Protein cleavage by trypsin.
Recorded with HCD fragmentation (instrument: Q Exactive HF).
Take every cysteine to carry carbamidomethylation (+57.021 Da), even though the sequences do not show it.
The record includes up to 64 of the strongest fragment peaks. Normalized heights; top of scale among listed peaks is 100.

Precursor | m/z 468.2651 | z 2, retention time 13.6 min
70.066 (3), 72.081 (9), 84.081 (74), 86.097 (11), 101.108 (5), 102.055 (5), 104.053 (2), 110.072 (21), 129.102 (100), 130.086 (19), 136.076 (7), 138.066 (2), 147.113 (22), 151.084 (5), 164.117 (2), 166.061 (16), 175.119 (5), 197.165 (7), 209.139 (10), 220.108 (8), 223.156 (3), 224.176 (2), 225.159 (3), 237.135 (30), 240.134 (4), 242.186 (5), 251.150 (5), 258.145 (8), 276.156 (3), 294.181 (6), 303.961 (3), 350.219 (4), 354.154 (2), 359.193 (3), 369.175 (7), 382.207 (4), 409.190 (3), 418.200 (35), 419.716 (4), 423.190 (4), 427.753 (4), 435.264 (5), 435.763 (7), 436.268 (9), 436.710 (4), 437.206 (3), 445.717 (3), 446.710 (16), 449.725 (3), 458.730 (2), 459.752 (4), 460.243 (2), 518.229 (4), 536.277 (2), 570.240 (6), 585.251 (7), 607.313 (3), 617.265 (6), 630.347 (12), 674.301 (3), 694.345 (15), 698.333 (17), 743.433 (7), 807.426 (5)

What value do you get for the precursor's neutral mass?
Subtract 1.00728 from the m/z and multiply the result by 2: 934.516 Da.

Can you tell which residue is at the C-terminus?
Lysine (K)

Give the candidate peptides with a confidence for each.
KLSAIM(ox)EK [very strong]

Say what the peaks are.
- y1, 147.11
- y2, 276.16
- y3, 423.19
- y4, 536.28
- y5, 607.31
- y6, 694.35
- y7, 807.43
- b2, 242.19
- y1-H2O, 129.10
- y1-NH3, 130.09
- y2-H2O, 258.15
- y3-CH4SO, 359.19
- y6-CH4SO, 630.35
- y7-CH4SO, 743.43
- b2-H2O, 224.18
- b2-NH3, 225.16
- a1, 101.11
- precursor-CH4SO²⁺, 436.27
- precursor-NH3²⁺, 459.75
- Imm-K-NH3, 84.08
- Imm-L/I, 86.10
- Imm-E, 102.06
- Imm-M, 104.05